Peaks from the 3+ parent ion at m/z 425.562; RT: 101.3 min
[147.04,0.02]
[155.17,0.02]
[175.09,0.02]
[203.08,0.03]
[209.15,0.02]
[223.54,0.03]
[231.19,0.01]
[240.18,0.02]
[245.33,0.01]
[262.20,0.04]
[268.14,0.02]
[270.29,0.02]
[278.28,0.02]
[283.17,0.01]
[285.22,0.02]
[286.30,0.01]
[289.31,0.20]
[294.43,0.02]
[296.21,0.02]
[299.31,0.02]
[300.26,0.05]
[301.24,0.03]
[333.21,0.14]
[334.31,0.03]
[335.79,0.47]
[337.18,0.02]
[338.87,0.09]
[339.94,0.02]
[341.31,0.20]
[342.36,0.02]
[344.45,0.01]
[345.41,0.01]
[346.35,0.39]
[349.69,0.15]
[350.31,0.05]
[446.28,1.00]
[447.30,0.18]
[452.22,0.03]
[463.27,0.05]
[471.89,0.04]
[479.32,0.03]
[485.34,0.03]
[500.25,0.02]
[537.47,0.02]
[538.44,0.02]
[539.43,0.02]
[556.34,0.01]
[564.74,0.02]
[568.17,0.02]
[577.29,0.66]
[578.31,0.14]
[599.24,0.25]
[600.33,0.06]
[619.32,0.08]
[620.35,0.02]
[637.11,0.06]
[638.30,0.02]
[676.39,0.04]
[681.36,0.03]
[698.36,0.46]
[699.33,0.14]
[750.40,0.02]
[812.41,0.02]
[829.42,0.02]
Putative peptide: YHIANVMLWK
Chance of being right: 0.85
Next best: YHIANVMIWK [0.10]
Elemental formula: C61H91N15O13S
Calculated monoisotopic mass: 1273.6641 Da
Explained intensity: 65%
Fragment matches (first sequence):
[147.04,0.02] y1+
[155.17,0.02] unassigned
[175.09,0.02] unassigned
[203.08,0.03] unassigned
[209.15,0.02] unassigned
[223.54,0.03] unassigned
[231.19,0.01] unassigned
[240.18,0.02] unassigned
[245.33,0.01] unassigned
[262.20,0.04] unassigned
[268.14,0.02] unassigned
[270.29,0.02] unassigned
[278.28,0.02] unassigned
[283.17,0.01] unassigned
[285.22,0.02] unassigned
[286.30,0.01] unassigned
[289.31,0.20] y4++
[294.43,0.02] unassigned
[296.21,0.02] unassigned
[299.31,0.02] unassigned
[300.26,0.05] b5++
[301.24,0.03] unassigned
[333.21,0.14] y2+
[334.31,0.03] unassigned
[335.79,0.47] unassigned
[337.18,0.02] unassigned
[338.87,0.09] y5++
[339.94,0.02] unassigned
[341.31,0.20] unassigned
[342.36,0.02] unassigned
[344.45,0.01] unassigned
[345.41,0.01] unassigned
[346.35,0.39] unassigned
[349.69,0.15] b6++
[350.31,0.05] unassigned
[446.28,1.00] y3+
[447.30,0.18] y3+ isotope
[452.22,0.03] unassigned
[463.27,0.05] unassigned
[471.89,0.04] b8++
[479.32,0.03] unassigned
[485.34,0.03] b4+
[500.25,0.02] unassigned
[537.47,0.02] unassigned
[538.44,0.02] unassigned
[539.43,0.02] unassigned
[556.34,0.01] unassigned
[564.74,0.02] b9++
[568.17,0.02] unassigned
[577.29,0.66] y4+
[578.31,0.14] y4+ isotope
[599.24,0.25] b5+
[600.33,0.06] b5+ isotope
[619.32,0.08] unassigned
[620.35,0.02] unassigned
[637.11,0.06] unassigned
[638.30,0.02] unassigned
[676.39,0.04] y5+
[681.36,0.03] b6-NH3+
[698.36,0.46] b6+
[699.33,0.14] b6+ isotope
[750.40,0.02] unassigned
[812.41,0.02] b7-NH3+
[829.42,0.02] unassigned

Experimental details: Conditions of this sample: organism: Bdellovibrio bacteriovorus; material: cells; extract: sucrose gradient top fraction (soluble cytosolic proteins); method: LTQ Orbitrap Velos, CID, 120 min stepped gradient. enzyme=trypsin. Fragmentation: CID. Low-resolution MS/MS; allow 0.5 m/z on fragment masses.